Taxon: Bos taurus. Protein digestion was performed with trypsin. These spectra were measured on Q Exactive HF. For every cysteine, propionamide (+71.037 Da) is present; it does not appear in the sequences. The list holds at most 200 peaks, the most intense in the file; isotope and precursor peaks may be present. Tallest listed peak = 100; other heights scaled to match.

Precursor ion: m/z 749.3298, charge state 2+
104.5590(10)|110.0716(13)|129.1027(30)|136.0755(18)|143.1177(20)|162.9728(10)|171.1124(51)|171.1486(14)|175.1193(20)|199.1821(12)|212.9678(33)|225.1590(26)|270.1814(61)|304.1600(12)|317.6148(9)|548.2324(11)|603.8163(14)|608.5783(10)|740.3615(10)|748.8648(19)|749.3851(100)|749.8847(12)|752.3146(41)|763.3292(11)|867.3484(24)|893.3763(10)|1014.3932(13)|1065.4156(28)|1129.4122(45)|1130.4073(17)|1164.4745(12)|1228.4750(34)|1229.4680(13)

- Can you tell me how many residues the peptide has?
  13 residues in total.

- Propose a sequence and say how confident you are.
  #1 GLVVDM(+15.99)DGFDEER	near certain, 99%

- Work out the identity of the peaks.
  143.1177 (a2), 171.1124 (b2), 175.1193 (y1), 270.1814 (b3), 304.1600 (y2), 548.2324 (y4), 752.3146 (y6), 867.3484 (y7), 1014.3932 (y8), 1065.4156 (y9-64), 1129.4122 (y9), 1130.4073 (y9 iso1), 1164.4745 (y10-64), 1228.4750 (y10), 1229.4680 (y10 iso1)

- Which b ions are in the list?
  b2 and b3.

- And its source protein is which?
  Alanine--tRNA ligase (AARS1, A0AAA9T5V4), residues 500 to 512; it is shared, with other genes numbering 1.